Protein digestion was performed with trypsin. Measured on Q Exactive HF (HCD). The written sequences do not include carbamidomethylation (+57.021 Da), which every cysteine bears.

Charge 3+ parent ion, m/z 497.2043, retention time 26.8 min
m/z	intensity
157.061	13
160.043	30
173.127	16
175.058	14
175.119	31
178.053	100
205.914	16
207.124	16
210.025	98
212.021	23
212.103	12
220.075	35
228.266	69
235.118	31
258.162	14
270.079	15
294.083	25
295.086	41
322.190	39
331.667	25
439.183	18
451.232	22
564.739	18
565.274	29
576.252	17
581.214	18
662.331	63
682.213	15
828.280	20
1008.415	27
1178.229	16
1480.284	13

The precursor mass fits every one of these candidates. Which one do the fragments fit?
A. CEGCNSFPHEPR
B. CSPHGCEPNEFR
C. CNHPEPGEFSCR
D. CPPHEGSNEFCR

Choice B, CSPHGCEPNEFR.

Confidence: 0.99
Fragment assignments: 175.119 y1, 322.190 y2, 451.232 y3, 565.274 y4, 662.331 y5, 331.667 y5^2+, 1008.415 y8, 828.280 b7, 564.739 y9-NH3^2+, 220.075 a2, 581.214 internal-PHGCE